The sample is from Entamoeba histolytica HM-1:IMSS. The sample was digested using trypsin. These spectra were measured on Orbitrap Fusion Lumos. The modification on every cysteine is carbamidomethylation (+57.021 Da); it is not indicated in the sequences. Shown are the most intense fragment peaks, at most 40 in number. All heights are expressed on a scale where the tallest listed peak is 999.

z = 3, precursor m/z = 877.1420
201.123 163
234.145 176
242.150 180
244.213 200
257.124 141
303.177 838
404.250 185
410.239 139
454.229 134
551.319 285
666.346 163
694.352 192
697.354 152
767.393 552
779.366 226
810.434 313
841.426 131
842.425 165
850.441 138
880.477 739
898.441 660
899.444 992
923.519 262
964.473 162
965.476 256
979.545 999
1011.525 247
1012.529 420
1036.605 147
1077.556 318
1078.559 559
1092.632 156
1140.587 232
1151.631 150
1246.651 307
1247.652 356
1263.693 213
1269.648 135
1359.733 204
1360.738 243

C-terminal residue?
Residue: lysine (K).

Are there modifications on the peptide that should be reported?
No, nothing to report.

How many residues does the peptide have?
It contains 24 residues.

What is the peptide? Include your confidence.
#1 DLKPENILLDNTGNIVITDFGLSK (high)

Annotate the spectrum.
201.123 a2, 234.145 y2, 404.250 y4, 454.229 PENI internal, 551.319 y5, 666.346 y6, 697.354 b6, 767.393 y7, 810.434 b7, 880.477 y8, 923.519 b8, 979.545 y9, 1036.605 b9, 1092.632 y10, 1151.631 b10, 1247.652 b11-H2O, 1263.693 y12

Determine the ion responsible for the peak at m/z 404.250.
m/z 404.250 is y4: the last 4 residues (GLSK), charge 1+.

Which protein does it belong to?
non-specific serine/threonine protein kinase (EHI_053130, A0A8U0WP11), residues 210 to 233.

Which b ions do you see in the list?
b6, b7, b8, b9 and b10.

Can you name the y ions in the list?
y2, y4, y5, y6, y7, y8, y9, y10 and y12.